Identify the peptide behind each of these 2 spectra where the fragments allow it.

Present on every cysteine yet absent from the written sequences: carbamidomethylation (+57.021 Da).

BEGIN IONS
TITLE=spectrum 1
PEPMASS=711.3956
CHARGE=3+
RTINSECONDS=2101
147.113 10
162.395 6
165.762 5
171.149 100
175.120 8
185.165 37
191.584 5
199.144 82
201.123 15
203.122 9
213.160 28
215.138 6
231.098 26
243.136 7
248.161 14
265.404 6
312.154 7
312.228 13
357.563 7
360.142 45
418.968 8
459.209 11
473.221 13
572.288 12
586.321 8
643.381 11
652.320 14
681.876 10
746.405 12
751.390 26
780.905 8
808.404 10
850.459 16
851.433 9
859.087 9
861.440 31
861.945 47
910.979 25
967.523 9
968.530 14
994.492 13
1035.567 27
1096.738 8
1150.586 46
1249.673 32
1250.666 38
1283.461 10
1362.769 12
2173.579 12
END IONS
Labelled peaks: 147.113 y1 +K | 248.161 y2 +T | 652.320 y6 | 751.390 y7 +V | 850.459 y8 +V | 1035.567 y10 +GK | 1150.586 y11 +D | 1249.673 y12 +V | 1362.769 y13 +L | 681.876 y13++ | 746.405 y14++ +E | 861.440 y16++ +TE | 910.979 y17++ +V | 967.523 y18++ +I | 199.144 b2 +VV | 312.228 b3 +I | 171.149 a2 | 185.165 int(VI-CO) | 201.123 int(VT) | 213.160 int(VI) | 215.138 int(EL-CO) | 231.098 int(TE) | 243.136 int(EL) | 360.142 int(TEE) | 459.209 int(VTEE) | 861.945 y16++ isotope | 1250.666 y12 isotope
Peptide: VVIVTEELVDGKVVSTSETK
Match confidence: toss-up, 50%
Close rivals: VVIVTEEIVDGKVVSTSETK, toss-up, 50%
Leucine and isoleucine cannot be told apart here.

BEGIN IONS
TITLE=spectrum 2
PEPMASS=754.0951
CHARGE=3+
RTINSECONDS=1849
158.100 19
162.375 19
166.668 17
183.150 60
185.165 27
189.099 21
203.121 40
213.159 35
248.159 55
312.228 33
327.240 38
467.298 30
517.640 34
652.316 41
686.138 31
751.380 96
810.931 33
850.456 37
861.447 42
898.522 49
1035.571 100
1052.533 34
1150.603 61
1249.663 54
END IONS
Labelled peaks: 248.159 y2 +TK | 652.316 y6 | 751.380 y7 +V | 850.456 y8 +V | 1035.571 y10 +GK | 1150.603 y11 +D | 1249.663 y12 +V | 810.931 y15++ +EEL | 861.447 y16++ +T | 327.240 b3 +KVV | 898.522 b8 | 185.165 int(VI-CO) | 213.159 int(VI) | 312.228 int(VVI)
Peptide: KVVIVTEELVDGKVVSTSETK
Match confidence: toss-up, 50%
Close rivals: KVVIVTEEIVDGKVVSTSETK, toss-up, 50%
Leucine and isoleucine cannot be told apart here.

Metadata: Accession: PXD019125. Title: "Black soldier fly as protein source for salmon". The sample under study is from Salmo salar. Skin mucus soluble protein (20 µg in PBS, pH 8 with ammonium bicarbonate) digested with trypsin overnight; nanoLC (Ultimate 3000) coupled to Q Exactive LC-MS/MS; MaxQuant label-free (MaxLFQ) quantification against salmon proteome. Proteins were subjected to digestion with trypsin. The fragmentation method was HCD, and the measurements were made on Q Exactive.